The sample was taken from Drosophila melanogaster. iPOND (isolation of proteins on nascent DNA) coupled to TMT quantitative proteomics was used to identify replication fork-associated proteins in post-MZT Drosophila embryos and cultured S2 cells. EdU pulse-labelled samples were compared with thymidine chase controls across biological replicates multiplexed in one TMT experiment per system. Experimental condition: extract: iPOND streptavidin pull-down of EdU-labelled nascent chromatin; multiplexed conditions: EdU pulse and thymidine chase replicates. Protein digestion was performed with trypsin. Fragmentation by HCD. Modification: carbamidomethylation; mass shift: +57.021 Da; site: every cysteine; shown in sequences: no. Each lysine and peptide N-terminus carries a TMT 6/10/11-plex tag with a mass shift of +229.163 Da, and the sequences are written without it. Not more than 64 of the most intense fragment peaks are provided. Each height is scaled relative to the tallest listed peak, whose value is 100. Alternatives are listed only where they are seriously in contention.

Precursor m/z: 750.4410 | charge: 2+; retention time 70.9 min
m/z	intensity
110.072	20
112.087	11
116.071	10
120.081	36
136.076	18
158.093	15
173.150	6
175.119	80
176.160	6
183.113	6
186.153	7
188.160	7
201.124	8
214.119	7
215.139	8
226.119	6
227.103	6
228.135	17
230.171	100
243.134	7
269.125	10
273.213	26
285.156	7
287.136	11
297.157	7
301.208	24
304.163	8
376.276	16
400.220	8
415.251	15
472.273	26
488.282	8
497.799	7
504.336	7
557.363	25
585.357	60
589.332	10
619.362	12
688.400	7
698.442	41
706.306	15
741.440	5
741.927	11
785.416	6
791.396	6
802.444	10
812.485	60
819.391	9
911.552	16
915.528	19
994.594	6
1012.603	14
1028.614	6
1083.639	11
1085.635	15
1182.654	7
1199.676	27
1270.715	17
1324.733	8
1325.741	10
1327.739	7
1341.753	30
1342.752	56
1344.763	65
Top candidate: ANGILNVTALER (99%)
Theoretical neutral mass: 1498.8670 Da
Mass error: +0.3 ppm
Matched intensity: 65%
Cleavages seen: 11 of 11
Neutral mass: 1498.867 Da
Cleavage: one end was not made by the enzyme
Explained peaks: {"112.087": "R-NH3 immonium", "158.093": "y1-NH3", "175.119": "y1", "183.113": "int(VT-H2O)", "201.124": "int(VT)", "214.119": "int(NV)", "215.139": "int(LE-CO)", "228.135": "int(LN)", "230.171": "whole tag", "243.134": "int(LE)", "273.213": "a1", "285.156": "int(NGI)", "287.136": "y2-NH3", "301.208": "b1", "304.163": "y2", "400.220": "y3-NH3", "415.251": "b2", "472.273": "b3", "488.282": "y4", "557.363": "a4", "585.357": "b4", "589.332": "y5", "688.400": "y6", "698.442": "b5", "741.440": "p-H2O++", "741.927": "p-NH3++", "785.416": "y7-NH3", "802.444": "y7", "812.485": "b6", "911.552": "b7", "915.528": "y8", "994.594": "b8-H2O", "1012.603": "b8", "1028.614": "y9", "1083.639": "b9", "1085.635": "y10", "1182.654": "y11-NH3", "1199.676": "y11"}